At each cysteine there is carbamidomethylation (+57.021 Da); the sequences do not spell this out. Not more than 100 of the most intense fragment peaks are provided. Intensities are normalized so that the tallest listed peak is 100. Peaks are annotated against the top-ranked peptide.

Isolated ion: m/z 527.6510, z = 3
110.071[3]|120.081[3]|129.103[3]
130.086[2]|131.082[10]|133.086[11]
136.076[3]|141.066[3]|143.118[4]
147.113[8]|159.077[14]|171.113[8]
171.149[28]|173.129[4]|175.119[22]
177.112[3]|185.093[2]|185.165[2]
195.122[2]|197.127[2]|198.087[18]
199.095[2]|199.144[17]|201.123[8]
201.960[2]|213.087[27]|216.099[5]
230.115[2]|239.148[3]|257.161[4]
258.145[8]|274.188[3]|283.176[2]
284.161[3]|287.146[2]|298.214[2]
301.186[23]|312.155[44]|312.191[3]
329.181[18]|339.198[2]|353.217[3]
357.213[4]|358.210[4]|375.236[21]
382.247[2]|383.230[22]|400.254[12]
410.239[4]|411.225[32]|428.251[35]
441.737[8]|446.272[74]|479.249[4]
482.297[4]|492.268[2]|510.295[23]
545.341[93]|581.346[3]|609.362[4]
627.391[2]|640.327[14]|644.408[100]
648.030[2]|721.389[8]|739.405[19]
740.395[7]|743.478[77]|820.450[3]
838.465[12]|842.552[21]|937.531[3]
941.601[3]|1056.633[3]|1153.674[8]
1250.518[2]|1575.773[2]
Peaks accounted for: {"131.082": "a2", "141.066": "b2-H2O", "143.118": "int GL-CO", "159.077": "b2", "171.113": "int GL", "171.149": "int VV-CO", "173.129": "int TV-CO", "175.119": "y1", "185.093": "int PD-CO", "197.127": "int VP", "198.087": "b3-H2O", "199.144": "int VV", "201.123": "int TV", "213.087": "int PD", "216.099": "b3", "257.161": "y2-NH3", "258.145": "int SGL", "274.188": "y2", "298.214": "int VVV", "301.186": "a4", "312.155": "int VPD", "329.181": "b4", "357.213": "int SGLV", "358.210": "y3-NH3", "375.236": "y3", "400.254": "a5", "410.239": "b5-H2O", "411.225": "int VPDV", "428.251": "b5", "446.272": "y4", "510.295": "int PDVVV", "545.341": "y5", "609.362": "int PDVVVV", "627.391": "y6-NH3", "640.327": "b7", "644.408": "y6", "721.389": "b8-H2O", "739.405": "b8", "743.478": "y7", "820.450": "b9-H2O", "838.465": "b9", "842.552": "y8", "937.531": "b10", "941.601": "y9", "1056.633": "y10"}
Leading candidate: ASGLVPDVVVVVATVR
Posterior probability: 99%
Next best: -
Share of listed intensity explained: 87%
Bonds covered: 14 of 15
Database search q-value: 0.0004
Stretches of unproven order: A1-S2

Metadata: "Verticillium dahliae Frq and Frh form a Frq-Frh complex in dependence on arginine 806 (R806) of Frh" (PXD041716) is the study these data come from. The sample derives from Verticillium dahliae JR2. Sample conditions: strain: JR2; material: mycelium; medium: simulated xylem medium; time: 2 days; extract: GFP pull-down eluate. Digested with trypsin. Data acquired on Q Exactive HF. Where isotope peaks gave a fragment's charge, it was converted to its singly charged m/z.